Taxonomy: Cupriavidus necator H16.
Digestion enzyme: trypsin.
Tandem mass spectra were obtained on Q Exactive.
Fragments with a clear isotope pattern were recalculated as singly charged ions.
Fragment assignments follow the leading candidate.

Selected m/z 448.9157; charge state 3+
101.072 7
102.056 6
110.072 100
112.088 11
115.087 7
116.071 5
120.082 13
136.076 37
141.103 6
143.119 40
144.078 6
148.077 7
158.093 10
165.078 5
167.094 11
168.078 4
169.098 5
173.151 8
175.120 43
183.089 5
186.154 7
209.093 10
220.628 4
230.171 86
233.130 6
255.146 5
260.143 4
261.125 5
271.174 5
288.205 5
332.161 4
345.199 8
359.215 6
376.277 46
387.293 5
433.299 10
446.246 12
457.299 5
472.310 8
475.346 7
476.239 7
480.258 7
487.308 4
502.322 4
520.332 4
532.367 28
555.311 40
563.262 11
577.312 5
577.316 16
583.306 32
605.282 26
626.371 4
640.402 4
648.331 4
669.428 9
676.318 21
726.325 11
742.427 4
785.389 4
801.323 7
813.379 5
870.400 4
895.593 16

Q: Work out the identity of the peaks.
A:
immonium E 102.06
immonium H 110.07
intact tag 230.17
b1 345.20
y1 376.28
y2 475.35
b2 476.24
y3 532.37
b3 605.28
y4 669.43
b4 676.32
a5 785.39
b5 813.38
b6 870.40

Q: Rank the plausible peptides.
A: (+229.16)-DMEAHGVK(+229.16) [confident, 99%]